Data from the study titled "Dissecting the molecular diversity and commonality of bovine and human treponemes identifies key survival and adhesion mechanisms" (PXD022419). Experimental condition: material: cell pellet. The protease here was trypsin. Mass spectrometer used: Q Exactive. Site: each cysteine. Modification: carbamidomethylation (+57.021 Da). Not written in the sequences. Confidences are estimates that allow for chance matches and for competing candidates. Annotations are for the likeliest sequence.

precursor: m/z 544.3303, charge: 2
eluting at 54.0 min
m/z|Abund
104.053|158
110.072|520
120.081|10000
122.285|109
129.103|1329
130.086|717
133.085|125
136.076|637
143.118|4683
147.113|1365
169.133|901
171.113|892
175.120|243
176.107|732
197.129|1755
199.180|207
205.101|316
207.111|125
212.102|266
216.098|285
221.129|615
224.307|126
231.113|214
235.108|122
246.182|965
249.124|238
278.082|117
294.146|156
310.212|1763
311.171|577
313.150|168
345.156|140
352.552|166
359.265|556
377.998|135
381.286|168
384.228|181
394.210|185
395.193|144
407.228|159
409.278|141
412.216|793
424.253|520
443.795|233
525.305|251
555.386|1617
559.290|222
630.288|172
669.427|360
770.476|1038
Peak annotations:
imm. F 120.081
y1-H2O 129.103
y1-NH3 130.086
a2 143.118
y1 147.113
internal-PV-CO 169.133
b2 171.113
internal-PV 197.129
internal-NP 212.102
internal-TN 216.098
internal-FT-CO 221.129
internal-FT-H2O 231.113
y2 246.182
internal-FT 249.124
internal-PVI 310.212
internal-NPV 311.171
internal-TNP 313.150
y3 359.265
internal-PVIV 409.278
internal-TNPV 412.216
internal-NPVI 424.253
y5 555.386
y6 669.427
y7 770.476
Peptide candidates:
1. GLFTNPVIVK, 99%
Formula: C52H86N12O13 | Mass error: +2.1 ppm | Intensity explained: 84% | Cleavages seen: 7 of 9 | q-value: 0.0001 | Protein: Aldo/keto reductase (FUT82_00960, A0A0B7GYV5) | Observed mass: 1086.646 Da